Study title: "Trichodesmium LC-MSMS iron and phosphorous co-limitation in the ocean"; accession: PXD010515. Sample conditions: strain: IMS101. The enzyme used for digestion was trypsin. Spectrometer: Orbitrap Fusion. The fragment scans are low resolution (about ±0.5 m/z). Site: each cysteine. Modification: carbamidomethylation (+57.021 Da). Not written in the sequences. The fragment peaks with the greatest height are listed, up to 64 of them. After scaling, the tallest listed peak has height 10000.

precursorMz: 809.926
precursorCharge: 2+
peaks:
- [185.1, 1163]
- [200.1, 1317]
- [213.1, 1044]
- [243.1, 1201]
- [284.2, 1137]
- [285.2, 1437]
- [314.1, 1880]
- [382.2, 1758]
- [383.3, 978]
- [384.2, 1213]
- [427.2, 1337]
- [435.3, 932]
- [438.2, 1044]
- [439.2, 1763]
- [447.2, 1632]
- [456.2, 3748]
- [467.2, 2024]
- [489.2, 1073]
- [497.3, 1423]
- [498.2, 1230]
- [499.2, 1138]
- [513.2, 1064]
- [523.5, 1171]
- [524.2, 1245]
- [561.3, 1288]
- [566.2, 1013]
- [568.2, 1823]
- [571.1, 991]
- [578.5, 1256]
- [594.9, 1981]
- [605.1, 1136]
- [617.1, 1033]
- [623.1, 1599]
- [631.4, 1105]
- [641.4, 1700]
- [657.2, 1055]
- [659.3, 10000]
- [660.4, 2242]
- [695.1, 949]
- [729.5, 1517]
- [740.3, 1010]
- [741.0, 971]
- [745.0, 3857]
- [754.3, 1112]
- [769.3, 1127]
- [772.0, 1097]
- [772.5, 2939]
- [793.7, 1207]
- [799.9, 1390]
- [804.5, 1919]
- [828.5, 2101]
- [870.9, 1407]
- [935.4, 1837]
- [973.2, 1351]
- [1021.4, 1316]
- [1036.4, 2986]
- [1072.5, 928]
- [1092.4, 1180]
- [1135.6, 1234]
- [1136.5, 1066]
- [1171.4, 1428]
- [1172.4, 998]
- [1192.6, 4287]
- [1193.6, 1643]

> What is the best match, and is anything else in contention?
AGANLGVTYLPDDKGK [0.99]

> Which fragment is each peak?
447.2 -> y4 | 659.3 -> y6 | 772.5 -> y7 | 935.4 -> y8 | 1036.4 -> y9 | 1135.6 -> y10 | 568.2 -> y10 2+ | 1192.6 -> y11 | 200.1 -> b3 | 314.1 -> b4 | 427.2 -> b5 | 754.3 -> y7-H2O | 467.2 -> b6-NH3 | 566.2 -> b7-NH3 | 456.2 -> a6 | 660.4 -> y6 isotope | 1136.5 -> y10 isotope | 1193.6 -> y11 isotope

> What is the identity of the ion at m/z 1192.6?
Assignment for m/z 1192.6: y11, i.e. the last 11 residues (GVTYLPDDKGK), charge 1+.

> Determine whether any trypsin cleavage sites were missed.
Count: 1. Location: after K14.

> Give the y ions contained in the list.
y4, y6, y7, y8, y9, y10 and y11.

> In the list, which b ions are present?
b3, b4 and b5.